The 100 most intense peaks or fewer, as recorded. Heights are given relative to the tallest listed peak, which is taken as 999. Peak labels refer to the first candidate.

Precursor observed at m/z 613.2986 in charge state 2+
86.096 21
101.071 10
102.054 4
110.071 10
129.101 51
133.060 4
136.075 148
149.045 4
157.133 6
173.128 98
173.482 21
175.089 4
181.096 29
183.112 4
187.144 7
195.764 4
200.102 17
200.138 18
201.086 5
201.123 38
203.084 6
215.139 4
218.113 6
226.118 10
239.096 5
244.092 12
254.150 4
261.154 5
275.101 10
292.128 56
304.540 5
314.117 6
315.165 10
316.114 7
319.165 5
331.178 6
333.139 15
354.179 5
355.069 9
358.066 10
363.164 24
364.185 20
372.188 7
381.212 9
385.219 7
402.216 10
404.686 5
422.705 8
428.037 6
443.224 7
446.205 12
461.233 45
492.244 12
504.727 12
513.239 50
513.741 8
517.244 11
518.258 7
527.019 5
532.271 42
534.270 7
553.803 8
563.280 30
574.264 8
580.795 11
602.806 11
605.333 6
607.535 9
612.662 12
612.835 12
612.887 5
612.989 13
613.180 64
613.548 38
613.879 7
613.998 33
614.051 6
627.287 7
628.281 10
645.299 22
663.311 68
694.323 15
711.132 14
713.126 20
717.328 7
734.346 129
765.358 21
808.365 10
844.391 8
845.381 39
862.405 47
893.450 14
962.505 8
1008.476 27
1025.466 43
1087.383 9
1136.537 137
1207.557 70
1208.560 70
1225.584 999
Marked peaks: 1225.584 is precursor | 136.075 is Y immonium | 1136.537 is b10 | 734.346 is y7 | 173.128 is a2 | 663.311 is y6 | 292.128 is internal YQ | 513.239 is y9(2+) | 862.405 is y8 | 461.233 is y4 | 1025.466 is y9 | 532.271 is y5 | 845.381 is y8-NH3 | 201.123 is b2 | 563.280 is b5 | 1008.476 is b9 | 363.164 is internal YQA | 645.299 is y6-H2O | 765.358 is b7 | 86.096 is L/I immonium | 364.185 is b3 | 200.138 is internal AK | 200.102 is y2-H2O | 333.139 is y3 | 694.323 is b6 | 893.450 is b8 | 244.092 is internal DQ | 492.244 is b4 | 504.727 is y9-NH3(2+) | 446.205 is internal MAKD | 315.165 is internal AKD | 402.216 is internal AMAK | 101.071 is Q immonium | 844.391 is y8-H2O | 513.741 is y9(2+) M+1 | 422.705 is y8-H2O(2+) | 372.188 is internal KDQ | 316.114 is y3-NH3 | 443.224 is y4-H2O | 717.328 is y7-NH3 | 218.113 is y2 | 331.178 is internal MAK | 203.084 is internal AM | 201.086 is y2-NH3 | 175.089 is internal AM-CO | 183.112 is b2-H2O
Peptide candidates:
  SLYQAMAKDQA [high, 99%]
Mods: none
Chemical formula: C52H84N14O18S
Precursor mass error: +1.4 ppm
Cleavages seen: 9 of 10
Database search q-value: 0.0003
Protein match: Serpin H1 (SERPINH1, P50454)
Precursor neutral mass: 1224.583 Da

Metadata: Source organism: Homo sapiens. Conditions of this sample: run type: fraction series; strain: SK-N-MC expressing HLA-A*02:01; material: cells; health: Ewing sarcoma; treatment: untreated; extract: HLA class I peptides (bb7.2 immunoprecipitation); fraction: 6. Data were acquired on peptides that had not been treated with a protease. The experiment used Orbitrap Fusion as its mass spectrometer.